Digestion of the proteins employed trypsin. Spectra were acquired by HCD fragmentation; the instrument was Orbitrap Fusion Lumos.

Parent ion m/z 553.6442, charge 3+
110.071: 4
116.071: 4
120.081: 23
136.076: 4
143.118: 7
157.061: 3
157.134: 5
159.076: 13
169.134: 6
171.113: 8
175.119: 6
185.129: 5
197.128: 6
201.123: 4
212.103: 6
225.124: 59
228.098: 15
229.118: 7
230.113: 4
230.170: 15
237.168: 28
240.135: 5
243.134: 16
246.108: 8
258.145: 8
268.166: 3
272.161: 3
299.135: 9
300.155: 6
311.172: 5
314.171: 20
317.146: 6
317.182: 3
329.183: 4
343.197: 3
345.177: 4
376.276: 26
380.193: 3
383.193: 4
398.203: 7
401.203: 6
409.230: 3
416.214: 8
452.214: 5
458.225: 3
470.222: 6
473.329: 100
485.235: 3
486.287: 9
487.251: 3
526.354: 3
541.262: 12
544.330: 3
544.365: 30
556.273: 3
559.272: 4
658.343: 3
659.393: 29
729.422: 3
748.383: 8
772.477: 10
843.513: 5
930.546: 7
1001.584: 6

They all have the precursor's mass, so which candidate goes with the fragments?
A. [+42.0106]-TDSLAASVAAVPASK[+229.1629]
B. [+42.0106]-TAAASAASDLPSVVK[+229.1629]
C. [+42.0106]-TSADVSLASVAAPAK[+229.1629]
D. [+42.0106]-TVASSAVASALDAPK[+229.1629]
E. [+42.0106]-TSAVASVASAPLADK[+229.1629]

D, which is [+42.0106]-TVASSAVASALDAPK[+229.1629]. Matched b and y ion counts: 1 for A, 1 for B, 2 for C, 14 for D and 8 for E.

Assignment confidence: near certain, 99%
Peak identities: a1 (116.071); VA-28 internal (143.118); AL-28 internal (157.134); AS internal (159.076); VA internal (171.113); AL internal (185.129); LD-28 internal (201.123); ASA-18 internal (212.103); b2-18 (225.124); ASS-18 internal (228.098); LD internal (229.118); ASA internal (230.113); cleaved tag (230.170); y2^2 (237.168); VAS-18 internal (240.135); b2 (243.134); ASS internal (246.108); VAS internal (258.145); SAL internal (272.161); ALD internal (300.155); b3 (314.171); ASSA internal (317.146); SAVA internal (329.183); ASAL internal (343.197); VASS internal (345.177); y1 (376.276); b4-18 (383.193); b4 (401.203); b5-18 (470.222); y2 (473.329); y3-18 (526.354); b6-18 (541.262); y3 (544.365); b6 (559.272); b7 (658.343); y4 (659.393); y5 (772.477); y6 (843.513); y7 (930.546); y8 (1001.584)